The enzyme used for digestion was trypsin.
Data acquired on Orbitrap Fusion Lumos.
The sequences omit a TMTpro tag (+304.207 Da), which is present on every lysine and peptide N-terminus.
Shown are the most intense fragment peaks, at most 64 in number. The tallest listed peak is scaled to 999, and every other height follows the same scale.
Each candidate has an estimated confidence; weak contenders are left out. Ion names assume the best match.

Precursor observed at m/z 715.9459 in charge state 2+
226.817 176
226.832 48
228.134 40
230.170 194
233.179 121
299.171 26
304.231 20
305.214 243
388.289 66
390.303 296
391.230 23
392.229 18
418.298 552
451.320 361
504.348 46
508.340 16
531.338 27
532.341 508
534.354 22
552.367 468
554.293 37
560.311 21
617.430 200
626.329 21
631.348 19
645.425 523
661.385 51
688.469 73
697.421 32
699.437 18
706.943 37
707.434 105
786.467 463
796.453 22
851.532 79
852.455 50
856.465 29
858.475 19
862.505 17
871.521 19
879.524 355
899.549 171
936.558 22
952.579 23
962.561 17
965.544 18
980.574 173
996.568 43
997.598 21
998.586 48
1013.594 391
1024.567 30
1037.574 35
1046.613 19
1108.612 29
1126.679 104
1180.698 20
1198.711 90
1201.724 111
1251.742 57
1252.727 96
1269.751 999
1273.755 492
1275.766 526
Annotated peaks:
451.320: y1
552.367: y2
786.467: y4
899.549: y5
1013.594: y6
418.298: b1
532.341: b2
645.425: b3
879.524: b5
980.574: b6
534.354: y2-H2O
697.421: y3-H2O
996.568: y6-NH3
699.437: b4-NH3
862.505: b5-NH3
962.561: b6-H2O
390.303: a1
504.348: a2
617.430: a3
851.532: a5
952.579: a6
706.943: prec-H2O++
707.434: prec-NH3++
228.134: int(NL)
299.171: int(NLA)
305.214: whole tag
Call: INLAYTK
Probability correct: 95%
Molecular formula: C54[13C]14H113N11[15N]4O17
Calculated monoisotopic mass: 1429.8790 Da
Intensity explained: 58%
Bond coverage: 5 of 6
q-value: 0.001
Precursor neutral mass: 1429.877 Da
Residues whose order the peaks leave open: A4-Y5